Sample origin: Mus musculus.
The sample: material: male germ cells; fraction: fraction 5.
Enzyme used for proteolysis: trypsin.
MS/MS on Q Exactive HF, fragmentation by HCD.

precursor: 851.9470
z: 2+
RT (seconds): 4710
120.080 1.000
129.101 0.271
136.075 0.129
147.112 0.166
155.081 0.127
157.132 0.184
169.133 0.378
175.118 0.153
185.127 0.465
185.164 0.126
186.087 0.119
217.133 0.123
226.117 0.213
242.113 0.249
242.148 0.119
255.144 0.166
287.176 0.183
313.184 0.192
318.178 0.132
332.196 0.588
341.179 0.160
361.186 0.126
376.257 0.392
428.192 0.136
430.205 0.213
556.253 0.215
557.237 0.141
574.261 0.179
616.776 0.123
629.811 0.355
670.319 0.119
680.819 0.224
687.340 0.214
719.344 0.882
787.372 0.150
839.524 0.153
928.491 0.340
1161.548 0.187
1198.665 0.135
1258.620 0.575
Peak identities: 719.344 = y8; 1258.620 = y13; 629.811 = y13++; 185.127 = b2; 332.196 = b3; 157.132 = a2; 155.081 = internal-GP; 226.117 = internal-GPA; 120.080 = immonium F
Putative IDs:
1) ALFLPPMTLPPHGPASG (confidence 80%)
Observed mass: 1701.879 Da